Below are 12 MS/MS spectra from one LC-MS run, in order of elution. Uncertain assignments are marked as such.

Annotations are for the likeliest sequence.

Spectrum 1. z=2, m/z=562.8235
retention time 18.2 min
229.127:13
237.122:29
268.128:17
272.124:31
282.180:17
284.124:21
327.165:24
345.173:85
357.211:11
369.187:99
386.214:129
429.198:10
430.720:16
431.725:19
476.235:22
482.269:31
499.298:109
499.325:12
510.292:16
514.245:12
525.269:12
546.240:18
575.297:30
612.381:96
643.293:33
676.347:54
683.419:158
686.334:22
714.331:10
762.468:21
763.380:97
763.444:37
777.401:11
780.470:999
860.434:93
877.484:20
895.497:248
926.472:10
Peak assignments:
- 282.180: PAI internal
- 284.124: DPA internal
- 327.165: b3-H2O+
- 345.173: b3+
- 369.187: y3-NH3+
- 386.214: y3+
- 482.269: y4-NH3+
- 499.298: y4+
- 612.381: y5+
- 683.419: y6+
- 763.444: y7-NH3+
- 780.470: y7+
- 877.484: y8-H2O+
- 895.497: y8+
Putative peptide: TKDPAILPNR (confidence 99%)
Source protein: Complement C3 (A0A674B3H0); Measured neutral mass: 1123.632 Da

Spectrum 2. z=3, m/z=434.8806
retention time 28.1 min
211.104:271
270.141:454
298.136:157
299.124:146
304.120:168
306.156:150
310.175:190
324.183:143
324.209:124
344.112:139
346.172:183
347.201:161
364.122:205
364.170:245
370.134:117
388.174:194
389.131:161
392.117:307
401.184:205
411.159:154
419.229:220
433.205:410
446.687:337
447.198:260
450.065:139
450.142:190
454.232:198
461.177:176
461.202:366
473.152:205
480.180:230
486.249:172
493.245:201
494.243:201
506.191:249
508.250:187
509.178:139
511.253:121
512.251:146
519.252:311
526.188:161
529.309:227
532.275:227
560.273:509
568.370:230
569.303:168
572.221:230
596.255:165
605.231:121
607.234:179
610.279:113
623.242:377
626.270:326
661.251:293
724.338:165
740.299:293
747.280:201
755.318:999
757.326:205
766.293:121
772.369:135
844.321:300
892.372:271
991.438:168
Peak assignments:
- 446.687: y8++
- 454.232: y4+
- 493.245: y5-H2O+
- 511.253: y5+
- 626.270: y6+
- 755.318: y7+
- 892.372: y8+
Putative peptide: ISIPHEDGSYGK (confidence 90%)
Source protein: C3/C5 convertase (LOC115154834, A0A673Y0J7); Measured neutral mass: 1301.620 Da

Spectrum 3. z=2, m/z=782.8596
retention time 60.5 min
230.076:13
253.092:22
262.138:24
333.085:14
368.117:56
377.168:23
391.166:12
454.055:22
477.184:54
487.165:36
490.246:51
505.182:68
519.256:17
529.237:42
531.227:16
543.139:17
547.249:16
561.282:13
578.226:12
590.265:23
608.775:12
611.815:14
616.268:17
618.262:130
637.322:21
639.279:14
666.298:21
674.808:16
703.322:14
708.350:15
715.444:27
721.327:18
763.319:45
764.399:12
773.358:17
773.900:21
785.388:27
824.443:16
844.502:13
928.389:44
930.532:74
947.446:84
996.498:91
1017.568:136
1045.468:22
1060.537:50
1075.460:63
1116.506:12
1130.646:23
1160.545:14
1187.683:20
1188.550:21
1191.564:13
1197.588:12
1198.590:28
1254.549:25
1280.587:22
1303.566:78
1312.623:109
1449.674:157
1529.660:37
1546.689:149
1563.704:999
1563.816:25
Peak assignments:
- 253.092: b2+
- 262.138: y2+
- 368.117: b3+
- 377.168: y3+
- 391.166: b6++
- 477.184: a4+
- 487.165: b4-H2O+
- 490.246: y4+
- 505.182: b4+
- 529.237: b8-H2O++
- 561.282: HIYF internal
- 590.265: a5+
- 618.262: b5+
- 637.322: y5+
- 763.319: b6-H2O+
- 928.389: b7+
- 947.446: y7+
- 1060.537: y8+
- 1075.460: b8+
- 1160.545: a9+
- 1188.550: b9+
- 1197.588: y9+
- 1303.566: b10+
- 1312.623: y10+
- 1449.674: y11+
Putative peptide: DHDHIYFFLDDK (confidence 99%)
Source protein: Hemopexin (hpxb, A0A674EBN8); Measured neutral mass: 1563.705 Da
Another precursor seems to contribute: GDGFGISSQTVVVAAR/2 at m/z 782.41, with b3+ 230.076, b6+ 547.249, y7+ 715.444, y9+ 930.532, y10+ 1017.568, y11+ 1130.646

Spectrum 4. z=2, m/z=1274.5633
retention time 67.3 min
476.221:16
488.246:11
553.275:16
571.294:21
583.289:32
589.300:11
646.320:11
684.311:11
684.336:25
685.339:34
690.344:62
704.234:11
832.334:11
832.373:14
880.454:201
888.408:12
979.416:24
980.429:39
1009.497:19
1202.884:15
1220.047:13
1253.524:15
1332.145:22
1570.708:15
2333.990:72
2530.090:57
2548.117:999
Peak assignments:
- 476.221: b4+
- 571.294: b5-H2O+
- 583.289: y4+
- 589.300: b5+
- 684.336: y5+
- 690.344: b6+
- 832.373: b7-H2O+
- 880.454: y7+
- 979.416: b8+
- 980.429: y17++
- 1009.497: y8+
- 2333.990: y20+
- 2548.117: p+
Putative peptide: TIC[Carbamidomethyl]TLTC[Carbamidomethyl]EGDTTDAEPVTYSWK (confidence 90%)
Measured neutral mass: 2547.112 Da

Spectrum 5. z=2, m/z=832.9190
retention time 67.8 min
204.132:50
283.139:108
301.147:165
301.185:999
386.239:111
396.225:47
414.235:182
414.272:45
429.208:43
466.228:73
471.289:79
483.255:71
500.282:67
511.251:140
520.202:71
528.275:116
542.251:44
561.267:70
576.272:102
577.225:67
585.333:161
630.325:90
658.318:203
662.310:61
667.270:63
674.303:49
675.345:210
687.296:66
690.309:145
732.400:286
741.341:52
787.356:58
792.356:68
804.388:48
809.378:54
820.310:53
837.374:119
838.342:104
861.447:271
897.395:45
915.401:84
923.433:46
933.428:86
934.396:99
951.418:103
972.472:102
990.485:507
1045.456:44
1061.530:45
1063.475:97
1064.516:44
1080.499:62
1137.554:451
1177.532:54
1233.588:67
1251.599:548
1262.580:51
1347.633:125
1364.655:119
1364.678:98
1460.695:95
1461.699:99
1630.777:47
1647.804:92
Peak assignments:
- 204.132: y2+
- 283.139: b3-H2O+
- 301.147: b3+
- 301.185: y3+
- 386.239: a4+
- 396.225: b4-H2O+
- 414.235: b4+
- 414.272: y4+
- 429.208: SNLN internal
- 471.289: y5+
- 500.282: a5+
- 511.251: b5-NH3+
- 520.202: NFEE internal
- 528.275: b5+
- 585.333: y6+
- 658.318: b6-NH3+
- 675.345: b6+
- 732.400: y7+
- 787.356: b7-NH3+
- 804.388: b7+
- 861.447: y8+
- 933.428: b8+
- 972.472: y9-H2O+
- 990.485: y9+
- 1063.475: b9-NH3+
- 1080.499: b9+
- 1137.554: y10+
- 1233.588: y11-H2O+
- 1251.599: y11+
- 1347.633: b12-NH3+
- 1364.655: b12+
- 1364.678: y12+
- 1460.695: y13-H2O+
- 1461.699: b13+
Putative peptide: VSNLNFEEFNGIPGK (confidence 99%)
Measured neutral mass: 1663.823 Da

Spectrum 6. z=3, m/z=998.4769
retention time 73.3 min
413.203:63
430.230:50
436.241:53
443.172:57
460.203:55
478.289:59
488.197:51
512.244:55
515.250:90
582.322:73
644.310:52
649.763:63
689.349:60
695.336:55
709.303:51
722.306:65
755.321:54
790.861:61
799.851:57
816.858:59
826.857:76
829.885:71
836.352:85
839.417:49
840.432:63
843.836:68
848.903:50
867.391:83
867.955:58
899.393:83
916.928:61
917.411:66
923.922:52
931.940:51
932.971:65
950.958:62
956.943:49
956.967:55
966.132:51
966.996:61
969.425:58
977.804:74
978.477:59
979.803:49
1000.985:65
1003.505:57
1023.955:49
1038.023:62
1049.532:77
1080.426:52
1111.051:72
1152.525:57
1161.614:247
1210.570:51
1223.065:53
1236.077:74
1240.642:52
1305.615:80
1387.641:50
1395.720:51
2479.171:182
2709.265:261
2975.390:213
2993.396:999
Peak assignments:
- 430.230: y9-H2O++
- 515.250: b6+
- 689.349: y15-H2O++
- 755.321: b8-H2O+
- 790.861: b16-H2O++
- 799.851: b16++
- 1111.051: y23++
- 1161.614: y13+
- 1395.720: y15+
- 2479.171: y25+
- 2709.265: y27+
Putative peptide: GVGATEEEM[Oxidation]AAAQHVTSFLGGGSATVVSEGK (confidence 60%)
Measured neutral mass: 2992.409 Da

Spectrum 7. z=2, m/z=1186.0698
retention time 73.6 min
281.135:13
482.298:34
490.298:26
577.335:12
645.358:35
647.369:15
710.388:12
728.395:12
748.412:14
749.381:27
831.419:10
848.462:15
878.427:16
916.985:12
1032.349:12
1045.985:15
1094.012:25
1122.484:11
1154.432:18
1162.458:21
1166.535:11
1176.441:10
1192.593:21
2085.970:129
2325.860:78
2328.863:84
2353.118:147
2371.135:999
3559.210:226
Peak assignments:
- 482.298: b5+
- 490.298: y4+
- 577.335: y5+
- 645.358: b6+
- 728.395: b7-H2O+
- 749.381: y7+
- 878.427: y8+
- 1094.012: y20++
- 2085.970: y19+
- 2371.135: p+
Putative peptide: IATPVYTTDM[Oxidation]AAELEGDSPVFK (confidence 90%)
Source protein: Apolipoprotein Bb, tandem duplicate 1 (APOB, A0A674EHA9); Measured neutral mass: 2370.125 Da

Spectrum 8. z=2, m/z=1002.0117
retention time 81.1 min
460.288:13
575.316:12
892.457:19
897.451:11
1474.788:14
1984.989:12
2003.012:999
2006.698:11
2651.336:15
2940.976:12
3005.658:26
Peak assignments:
- 460.288: y4+
- 575.316: y5+
- 1474.788: y13+
- 2003.012: p+
Putative peptide: AFFYIDDKDLTVDITAR (confidence 60%)
Measured neutral mass: 2002.009 Da

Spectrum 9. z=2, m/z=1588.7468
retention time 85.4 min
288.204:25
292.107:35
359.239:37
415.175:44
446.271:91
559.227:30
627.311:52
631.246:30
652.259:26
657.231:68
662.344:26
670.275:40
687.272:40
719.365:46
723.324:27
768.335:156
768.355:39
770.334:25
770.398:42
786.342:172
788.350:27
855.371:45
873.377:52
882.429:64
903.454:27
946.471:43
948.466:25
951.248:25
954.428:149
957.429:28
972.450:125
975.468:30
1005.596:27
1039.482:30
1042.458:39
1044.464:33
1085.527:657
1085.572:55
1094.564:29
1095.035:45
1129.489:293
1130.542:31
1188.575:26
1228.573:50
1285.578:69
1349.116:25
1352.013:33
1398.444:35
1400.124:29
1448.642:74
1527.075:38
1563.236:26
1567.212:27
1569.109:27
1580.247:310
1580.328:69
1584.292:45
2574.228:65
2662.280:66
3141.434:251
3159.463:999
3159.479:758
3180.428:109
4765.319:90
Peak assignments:
- 288.204: y2+
- 359.239: y3+
- 446.271: y4+
- 662.344: y6+
- 687.272: b7-NH3+
- 719.365: y7+
- 786.342: b8-NH3+
- 873.377: b9-NH3+
- 882.429: y8+
- 972.450: b10-NH3+
- 1042.458: y9+
- 1085.527: b11-NH3+
- 1129.489: y10+
- 1285.578: y12+
- 1448.642: y13+
- 1580.247: p-NH3++
- 2574.228: y25+
Putative peptide: QLGC[Carbamidomethyl]GSTVSVLPGNTTGVYGVSC[Carbamidomethyl]YGSESALR (confidence 90%)
Measured neutral mass: 3175.479 Da

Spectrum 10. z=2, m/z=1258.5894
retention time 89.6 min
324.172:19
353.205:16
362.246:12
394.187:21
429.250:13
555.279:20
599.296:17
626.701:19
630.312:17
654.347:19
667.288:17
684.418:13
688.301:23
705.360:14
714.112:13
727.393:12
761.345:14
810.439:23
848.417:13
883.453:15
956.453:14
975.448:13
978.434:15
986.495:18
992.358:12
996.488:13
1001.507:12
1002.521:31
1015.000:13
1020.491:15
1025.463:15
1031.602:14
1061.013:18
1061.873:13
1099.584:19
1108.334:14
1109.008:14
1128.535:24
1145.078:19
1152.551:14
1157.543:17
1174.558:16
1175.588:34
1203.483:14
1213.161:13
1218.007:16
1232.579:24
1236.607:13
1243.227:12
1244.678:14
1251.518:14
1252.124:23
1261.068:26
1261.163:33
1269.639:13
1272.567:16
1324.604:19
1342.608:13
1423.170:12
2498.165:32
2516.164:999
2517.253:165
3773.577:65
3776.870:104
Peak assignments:
- 978.434: y8+
- 1109.008: y19++
- 1157.543: y10-NH3+
- 1174.558: y10+
- 1269.639: y11-H2O+
- 1324.604: b11-H2O+
- 1342.608: b11+
- 2516.164: p+
Putative peptide: WLSTFTEFGC[Carbamidomethyl]IPVSTTYYTDK (confidence 60%)
Measured neutral mass: 2515.164 Da

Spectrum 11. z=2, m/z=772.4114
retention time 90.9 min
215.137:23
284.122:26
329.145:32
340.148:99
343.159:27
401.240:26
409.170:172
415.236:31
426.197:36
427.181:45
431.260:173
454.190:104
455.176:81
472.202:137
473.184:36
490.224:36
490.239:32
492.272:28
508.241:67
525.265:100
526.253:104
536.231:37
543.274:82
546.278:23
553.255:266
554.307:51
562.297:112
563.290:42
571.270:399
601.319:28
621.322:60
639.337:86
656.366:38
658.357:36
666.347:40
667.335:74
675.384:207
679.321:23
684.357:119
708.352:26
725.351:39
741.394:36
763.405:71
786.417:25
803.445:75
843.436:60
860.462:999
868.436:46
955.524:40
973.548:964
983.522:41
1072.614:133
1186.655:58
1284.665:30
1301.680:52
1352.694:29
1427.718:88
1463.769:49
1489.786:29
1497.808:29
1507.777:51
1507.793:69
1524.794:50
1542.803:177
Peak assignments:
- 215.137: a2+
- 329.145: DNV internal
- 340.148: b3-H2O+
- 343.159: IDN internal
- 431.260: y4+
- 454.190: b4-H2O+
- 455.176: b4-NH3+
- 472.202: b4+
- 543.274: a5+
- 553.255: b5-H2O+
- 562.297: y5+
- 571.270: b5+
- 658.357: y6-NH3+
- 666.347: b6-H2O+
- 675.384: y6+
- 684.357: b6+
- 763.405: p-H2O++
- 786.417: y7-NH3+
- 803.445: y7+
- 843.436: y8-NH3+
- 860.462: y8+
- 973.548: y9+
- 1072.614: y10+
- 1186.655: y11+
- 1284.665: y12-NH3+
- 1301.680: y12+
Putative peptide: EIDNVIGQLMNGLK (confidence 99%)
Measured neutral mass: 1542.808 Da

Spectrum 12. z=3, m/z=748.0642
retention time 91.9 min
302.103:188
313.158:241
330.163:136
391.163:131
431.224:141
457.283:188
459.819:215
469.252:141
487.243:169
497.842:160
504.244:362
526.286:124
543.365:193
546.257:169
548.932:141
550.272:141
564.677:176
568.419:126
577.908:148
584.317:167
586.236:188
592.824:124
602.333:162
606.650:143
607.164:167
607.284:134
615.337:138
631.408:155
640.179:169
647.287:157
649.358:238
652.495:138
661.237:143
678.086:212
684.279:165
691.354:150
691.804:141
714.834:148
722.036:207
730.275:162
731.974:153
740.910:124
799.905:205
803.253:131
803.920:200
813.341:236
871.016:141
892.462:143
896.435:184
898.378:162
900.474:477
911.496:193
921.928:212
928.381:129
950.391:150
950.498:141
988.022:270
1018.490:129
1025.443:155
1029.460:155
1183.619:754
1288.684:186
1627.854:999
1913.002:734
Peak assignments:
- 330.163: b3+
- 487.243: y9++
- 740.910: y14++
- 900.474: y17++
- 1183.619: y11+
- 1913.002: y18+
Putative peptide: ETVIGDFALIPLHTMASDAIK (confidence 90%)
Measured neutral mass: 2241.171 Da

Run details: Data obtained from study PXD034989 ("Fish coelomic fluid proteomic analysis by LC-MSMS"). Protease for the digest: trypsin. Mass spectrometer used: timsTOF Pro.